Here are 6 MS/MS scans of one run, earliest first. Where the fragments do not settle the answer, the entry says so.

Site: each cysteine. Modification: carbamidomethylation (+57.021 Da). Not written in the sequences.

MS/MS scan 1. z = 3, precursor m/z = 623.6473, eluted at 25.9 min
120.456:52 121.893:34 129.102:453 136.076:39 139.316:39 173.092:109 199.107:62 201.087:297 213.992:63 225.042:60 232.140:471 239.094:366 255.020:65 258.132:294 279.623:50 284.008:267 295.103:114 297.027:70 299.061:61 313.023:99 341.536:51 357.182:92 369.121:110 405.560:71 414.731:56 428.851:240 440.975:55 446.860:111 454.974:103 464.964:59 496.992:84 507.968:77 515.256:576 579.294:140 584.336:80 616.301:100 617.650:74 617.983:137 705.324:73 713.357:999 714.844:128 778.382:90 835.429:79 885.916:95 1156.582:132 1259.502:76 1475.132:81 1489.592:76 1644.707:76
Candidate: AEIKAAKADEEPTPADGR
Match confidence: 90%
Close rivals: none close
Mods: none | Chemical formula: C78H129N23O30 | Precursor mass error: -4.0 ppm | Precursor neutral mass: 1867.920 Da
Annotation:
120.456 52 none
121.893 34 none
129.102 453 none
136.076 39 none
139.316 39 none
173.092 109 a2
199.107 62 int. PT
201.087 297 b2
213.992 63 none
225.042 60 none
232.140 471 y2
239.094 366 none
255.020 65 none
258.132 294 y5^2+
279.623 50 none
284.008 267 none
295.103 114 none
297.027 70 none
299.061 61 none
313.023 99 none
341.536 51 none
357.182 92 y7^2+
369.121 110 none
405.560 71 none
414.731 56 none
428.851 240 none
440.975 55 none
446.860 111 none
454.974 103 none
464.964 59 none
496.992 84 none
507.968 77 none
515.256 576 y5
579.294 140 none
584.336 80 b6
616.301 100 y6
617.650 74 prec-18^3+
617.983 137 prec-18^3+ 13C
705.324 73 none
713.357 999 y7
714.844 128 none
778.382 90 y15^2+
835.429 79 none
885.916 95 none
1156.582 132 b11
1259.502 76 none
1475.132 81 none
1489.592 76 none
1644.707 76 none

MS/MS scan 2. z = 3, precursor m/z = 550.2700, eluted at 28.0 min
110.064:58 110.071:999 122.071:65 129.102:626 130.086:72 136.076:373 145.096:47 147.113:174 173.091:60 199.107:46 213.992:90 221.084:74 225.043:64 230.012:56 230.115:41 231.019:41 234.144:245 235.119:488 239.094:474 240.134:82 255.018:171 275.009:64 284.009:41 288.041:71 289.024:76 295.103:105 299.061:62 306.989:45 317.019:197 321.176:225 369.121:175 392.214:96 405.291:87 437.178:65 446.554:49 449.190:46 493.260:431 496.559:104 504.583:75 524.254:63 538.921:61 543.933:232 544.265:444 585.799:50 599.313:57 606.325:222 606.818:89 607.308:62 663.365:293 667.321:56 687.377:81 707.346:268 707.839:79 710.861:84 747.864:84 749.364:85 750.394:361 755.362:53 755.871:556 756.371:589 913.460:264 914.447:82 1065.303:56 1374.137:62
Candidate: HPSDEK[Acetyl]YSGLTASSK
Match confidence: 45%
Close rivals: [Acetyl]-HPSDEKYSGLTASSK, 40%
Precursor neutral mass: 1647.788 Da
Annotation under the best match:
110.064 58 none
110.071 999 imm. H
122.071 65 none
129.102 626 y1-18
130.086 72 y1-17
136.076 373 imm. Y
145.096 47 int. TA-28
147.113 174 y1
173.091 60 int. TA
199.107 46 none
213.992 90 none
221.084 74 none
225.043 64 none
230.012 56 none
230.115 41 none
231.019 41 none
234.144 245 y2
235.119 488 b2
239.094 474 none
240.134 82 none
255.018 171 none
275.009 64 none
284.009 41 none
288.041 71 none
289.024 76 none
295.103 105 none
299.061 62 none
306.989 45 none
317.019 197 none
321.176 225 y3
369.121 175 none
392.214 96 y4
405.291 87 none
437.178 65 b4
446.554 49 none
449.190 46 none
493.260 431 y5
496.559 104 none
504.583 75 y14^3+
524.254 63 none
538.921 61 none
543.933 232 none
544.265 444 prec-18^3+
585.799 50 none
599.313 57 none
606.325 222 none
606.818 89 none
607.308 62 none
663.365 293 y7
667.321 56 none
687.377 81 none
707.346 268 none
707.839 79 y13^2+
710.861 84 none
747.864 84 none
749.364 85 none
750.394 361 y8
755.362 53 none
755.871 556 none
756.371 589 y14^2+
913.460 264 y9
914.447 82 none
1065.303 56 none
1374.137 62 none

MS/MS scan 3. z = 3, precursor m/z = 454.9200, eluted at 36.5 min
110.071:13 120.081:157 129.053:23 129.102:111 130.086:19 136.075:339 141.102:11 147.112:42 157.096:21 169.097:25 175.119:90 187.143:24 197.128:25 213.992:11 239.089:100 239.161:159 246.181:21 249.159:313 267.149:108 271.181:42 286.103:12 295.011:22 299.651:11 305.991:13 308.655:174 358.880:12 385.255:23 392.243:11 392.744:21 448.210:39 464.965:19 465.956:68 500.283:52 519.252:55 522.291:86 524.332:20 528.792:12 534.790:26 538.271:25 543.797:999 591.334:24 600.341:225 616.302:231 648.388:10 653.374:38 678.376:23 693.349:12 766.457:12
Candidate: YISSQ[Deamidated]IERPIR
Match confidence: 90%
Close rivals: none close
Mods: deamidation on Q5 | Chemical formula: C60H99N17O19 | Precursor mass error: +5.8 ppm | Precursor neutral mass: 1361.738 Da
Annotation:
110.071 13 none
120.081 157 none
129.053 23 none
129.102 111 none
130.086 19 none
136.075 339 imm. Y
141.102 11 none
147.112 42 none
157.096 21 none
169.097 25 none
175.119 90 y1
187.143 24 none
197.128 25 none
213.992 11 none
239.089 100 none
239.161 159 none
246.181 21 none
249.159 313 a2
267.149 108 none
271.181 42 y4^2+
286.103 12 none
295.011 22 none
299.651 11 none
305.991 13 none
308.655 174 none
358.880 12 none
385.255 23 y3
392.243 11 y6^2+
392.744 21 none
448.210 39 none
464.965 19 none
465.956 68 none
500.283 52 y8^2+
519.252 55 none
522.291 86 none
524.332 20 y4-17
528.792 12 none
534.790 26 y9-18^2+
538.271 25 b9^2+
543.797 999 y9^2+
591.334 24 y10-18^2+
600.341 225 y10^2+
616.302 231 none
648.388 10 none
653.374 38 y5-17
678.376 23 none
693.349 12 b6
766.457 12 y6-17

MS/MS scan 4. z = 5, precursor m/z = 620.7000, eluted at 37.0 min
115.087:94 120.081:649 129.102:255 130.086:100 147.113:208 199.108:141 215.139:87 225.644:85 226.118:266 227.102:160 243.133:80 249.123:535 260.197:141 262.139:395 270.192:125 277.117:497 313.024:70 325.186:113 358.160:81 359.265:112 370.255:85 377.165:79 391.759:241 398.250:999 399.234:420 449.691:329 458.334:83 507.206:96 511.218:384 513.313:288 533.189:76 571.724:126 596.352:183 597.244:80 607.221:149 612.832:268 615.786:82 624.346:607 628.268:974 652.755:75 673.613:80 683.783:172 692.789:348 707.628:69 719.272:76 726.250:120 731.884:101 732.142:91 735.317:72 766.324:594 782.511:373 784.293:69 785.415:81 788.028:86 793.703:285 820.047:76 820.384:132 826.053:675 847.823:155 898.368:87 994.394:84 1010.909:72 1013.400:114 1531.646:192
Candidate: RIQ[Deamidated]PQPPDEDGDHSDKEDEQPQVVVLK
Match confidence: 45%
Close rivals: RIQPQ[Deamidated]PPDEDGDHSDKEDEQPQVVVLK, 40%
Precursor neutral mass: 3098.464 Da
Annotation under the best match:
115.087 94 none
120.081 649 none
129.102 255 y1-18
130.086 100 y1-17
147.113 208 y1
199.108 141 none
215.139 87 none
225.644 85 none
226.118 266 none
227.102 160 none
243.133 80 none
249.123 535 none
260.197 141 y2
262.139 395 none
270.192 125 b2
277.117 497 none
313.024 70 none
325.186 113 int. PQV
358.160 81 none
359.265 112 y3
370.255 85 none
377.165 79 none
391.759 241 y7^2+
398.250 999 none
399.234 420 b3
449.691 329 none
458.334 83 y4
507.206 96 none
511.218 384 none
513.313 288 none
533.189 76 none
571.724 126 none
596.352 183 a5
597.244 80 none
607.221 149 none
612.832 268 none
615.786 82 none
624.346 607 b5
628.268 974 none
652.755 75 none
673.613 80 none
683.783 172 none
692.789 348 none
707.628 69 none
719.272 76 none
726.250 120 none
731.884 101 none
732.142 91 none
735.317 72 b13-17^2+
766.324 594 none
782.511 373 y7
784.293 69 none
785.415 81 none
788.028 86 none
793.703 285 y21^3+
820.047 76 none
820.384 132 none
826.053 675 y22^3+
847.823 155 none
898.368 87 none
994.394 84 none
1010.909 72 none
1013.400 114 none
1531.646 192 none

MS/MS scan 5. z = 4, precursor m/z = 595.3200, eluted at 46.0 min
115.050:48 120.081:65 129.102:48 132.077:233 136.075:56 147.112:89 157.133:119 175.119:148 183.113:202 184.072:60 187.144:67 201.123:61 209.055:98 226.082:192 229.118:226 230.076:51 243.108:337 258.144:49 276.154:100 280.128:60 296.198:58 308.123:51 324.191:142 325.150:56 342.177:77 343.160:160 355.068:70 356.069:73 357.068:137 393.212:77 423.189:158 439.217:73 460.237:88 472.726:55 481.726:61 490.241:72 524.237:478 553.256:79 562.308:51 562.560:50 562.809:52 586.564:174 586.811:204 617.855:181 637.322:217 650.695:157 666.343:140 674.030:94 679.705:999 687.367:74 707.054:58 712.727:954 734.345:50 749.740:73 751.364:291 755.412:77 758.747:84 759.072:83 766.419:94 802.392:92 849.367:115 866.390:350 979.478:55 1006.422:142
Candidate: NQVSYVRPAEPAFLARFKER
Match confidence: 90%
Close rivals: none close
Mods: none | Chemical formula: C108H168N32O29 | Precursor mass error: -6.1 ppm | Precursor neutral mass: 2377.251 Da
Annotation:
115.050 48 none
120.081 65 imm. F
129.102 48 none
132.077 233 none
136.075 56 imm. Y
147.112 89 none
157.133 119 none
175.119 148 y1
183.113 202 none
184.072 60 none
187.144 67 none
201.123 61 none
209.055 98 none
226.082 192 b2-17
229.118 226 none
230.076 51 none
243.108 337 b2
258.144 49 none
276.154 100 none
280.128 60 none
296.198 58 none
308.123 51 none
324.191 142 none
325.150 56 b3-17
342.177 77 b3
343.160 160 none
355.068 70 none
356.069 73 none
357.068 137 none
393.212 77 none
423.189 158 none
439.217 73 none
460.237 88 none
472.726 55 none
481.726 61 none
490.241 72 none
524.237 478 none
553.256 79 none
562.308 51 none
562.560 50 none
562.809 52 none
586.564 174 none
586.811 204 none
617.855 181 y10^2+
637.322 217 none
650.695 157 y16^3+
666.343 140 none
674.030 94 none
679.705 999 y17^3+
687.367 74 none
707.054 58 none
712.727 954 y18^3+
734.345 50 none
749.740 73 none
751.364 291 none
755.412 77 y19^3+
758.747 84 none
759.072 83 none
766.419 94 y13^2+
802.392 92 none
849.367 115 none
866.390 350 none
979.478 55 none
1006.422 142 none

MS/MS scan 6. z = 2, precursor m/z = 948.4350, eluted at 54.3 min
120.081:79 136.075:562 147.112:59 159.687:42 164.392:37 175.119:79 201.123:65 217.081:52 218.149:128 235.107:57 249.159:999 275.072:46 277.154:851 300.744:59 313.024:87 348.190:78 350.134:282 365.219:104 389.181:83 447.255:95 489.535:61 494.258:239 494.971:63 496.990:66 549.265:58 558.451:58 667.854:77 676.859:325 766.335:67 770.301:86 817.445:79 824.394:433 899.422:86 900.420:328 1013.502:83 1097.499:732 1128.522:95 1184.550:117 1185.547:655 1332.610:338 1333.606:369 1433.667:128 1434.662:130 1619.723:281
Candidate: IYADTFGDIN[Deamidated]YQEFAK
Match confidence: 55%
Close rivals: IYADTFGDINYQ[Deamidated]EFAK, 45%
Precursor neutral mass: 1894.855 Da
Annotation under the best match:
120.081 79 imm. F
136.075 562 imm. Y
147.112 59 y1
159.687 42 none
164.392 37 none
175.119 79 none
201.123 65 y2-17
217.081 52 int. DT
218.149 128 y2
235.107 57 int. YA
249.159 999 a2
275.072 46 none
277.154 851 b2
300.744 59 none
313.024 87 none
348.190 78 b3
350.134 282 int. YAD
365.219 104 y3
389.181 83 none
447.255 95 none
489.535 61 none
494.258 239 y4
494.971 63 none
496.990 66 none
549.265 58 none
558.451 58 none
667.854 77 none
676.859 325 none
766.335 67 y13-17^2+
770.301 86 none
817.445 79 none
824.394 433 none
899.422 86 none
900.420 328 y7
1013.502 83 y8
1097.499 732 none
1128.522 95 y9
1184.550 117 none
1185.547 655 y10
1332.610 338 y11
1333.606 369 y11 13C
1433.667 128 y12
1434.662 130 y12 13C
1619.723 281 y14

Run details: Organism of origin: Homo sapiens. Protein cleavage by trypsin. Fragmented by HCD.